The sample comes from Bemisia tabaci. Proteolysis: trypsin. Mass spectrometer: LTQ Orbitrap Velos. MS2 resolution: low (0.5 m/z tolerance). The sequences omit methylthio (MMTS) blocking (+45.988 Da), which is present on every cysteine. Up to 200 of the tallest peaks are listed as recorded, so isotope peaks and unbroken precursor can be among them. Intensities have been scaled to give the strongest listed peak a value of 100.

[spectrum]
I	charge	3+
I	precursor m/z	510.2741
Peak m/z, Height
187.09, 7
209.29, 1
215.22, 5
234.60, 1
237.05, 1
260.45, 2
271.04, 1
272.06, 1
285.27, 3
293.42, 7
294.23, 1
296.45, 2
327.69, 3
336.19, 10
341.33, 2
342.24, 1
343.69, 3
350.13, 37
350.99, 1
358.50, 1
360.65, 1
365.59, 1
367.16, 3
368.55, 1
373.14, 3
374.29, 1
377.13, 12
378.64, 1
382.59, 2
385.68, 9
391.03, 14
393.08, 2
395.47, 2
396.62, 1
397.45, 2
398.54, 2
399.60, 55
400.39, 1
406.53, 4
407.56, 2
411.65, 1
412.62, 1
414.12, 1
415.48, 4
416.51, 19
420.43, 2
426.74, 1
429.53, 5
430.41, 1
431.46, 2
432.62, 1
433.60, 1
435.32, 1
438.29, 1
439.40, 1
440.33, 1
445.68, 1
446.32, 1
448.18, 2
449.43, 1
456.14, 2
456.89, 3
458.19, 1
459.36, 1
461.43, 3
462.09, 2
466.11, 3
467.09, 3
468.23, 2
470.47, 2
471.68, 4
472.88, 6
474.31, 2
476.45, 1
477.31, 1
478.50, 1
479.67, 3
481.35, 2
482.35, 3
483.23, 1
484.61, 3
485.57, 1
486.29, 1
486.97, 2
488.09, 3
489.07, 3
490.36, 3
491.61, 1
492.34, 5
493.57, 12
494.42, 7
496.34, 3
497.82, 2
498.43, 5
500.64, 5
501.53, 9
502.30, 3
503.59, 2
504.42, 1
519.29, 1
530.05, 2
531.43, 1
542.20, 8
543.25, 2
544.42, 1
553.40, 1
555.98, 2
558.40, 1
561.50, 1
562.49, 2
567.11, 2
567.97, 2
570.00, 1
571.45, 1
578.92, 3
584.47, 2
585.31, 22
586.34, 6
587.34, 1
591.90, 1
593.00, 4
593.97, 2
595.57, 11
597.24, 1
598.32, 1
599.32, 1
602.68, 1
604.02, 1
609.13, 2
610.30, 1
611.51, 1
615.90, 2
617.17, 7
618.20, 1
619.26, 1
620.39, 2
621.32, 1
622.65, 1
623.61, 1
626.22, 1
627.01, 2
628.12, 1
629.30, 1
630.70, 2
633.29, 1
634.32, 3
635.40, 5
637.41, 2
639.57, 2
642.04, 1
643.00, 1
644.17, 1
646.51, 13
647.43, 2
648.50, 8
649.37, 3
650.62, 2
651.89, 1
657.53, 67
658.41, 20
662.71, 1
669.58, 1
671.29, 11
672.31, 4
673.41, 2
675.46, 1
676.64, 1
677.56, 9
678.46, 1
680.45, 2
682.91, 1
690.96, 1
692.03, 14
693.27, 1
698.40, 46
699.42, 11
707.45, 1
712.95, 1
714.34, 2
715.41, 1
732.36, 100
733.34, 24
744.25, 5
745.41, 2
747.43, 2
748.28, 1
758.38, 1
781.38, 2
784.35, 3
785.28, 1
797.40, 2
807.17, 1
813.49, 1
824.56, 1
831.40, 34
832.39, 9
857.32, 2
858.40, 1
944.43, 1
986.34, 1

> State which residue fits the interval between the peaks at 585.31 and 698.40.
A difference of 113.09 is observed; it matches leucine or isoleucine (L/I), residue mass 113.08.

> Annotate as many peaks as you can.
373.14 -> y(3) +LLK, 732.36 -> y(6) +DDE, 831.40 -> y(7) +V, 416.51 -> y(7)++, 472.88 -> y(8)++ +L, 285.27 -> b(2) +RQ, 585.31 -> b(4) +WN, 698.40 -> b(5) +L, 350.13 -> b(5)++, 399.60 -> b(6)++ +V, 692.03 -> b(11)++, 586.34 -> b(4) isotope, 699.42 -> b(5) isotope, 733.34 -> y(6) isotope, 832.39 -> y(7) isotope

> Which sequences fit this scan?
RQWNLVDDELLK
How sure: 99%

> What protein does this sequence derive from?
1,4-alpha-glucan branching enzyme (BEMITA_LOCUS1616, A0A9P0EWG5), residues 559 to 570.

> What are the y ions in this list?
y3, y6, y7 and y8.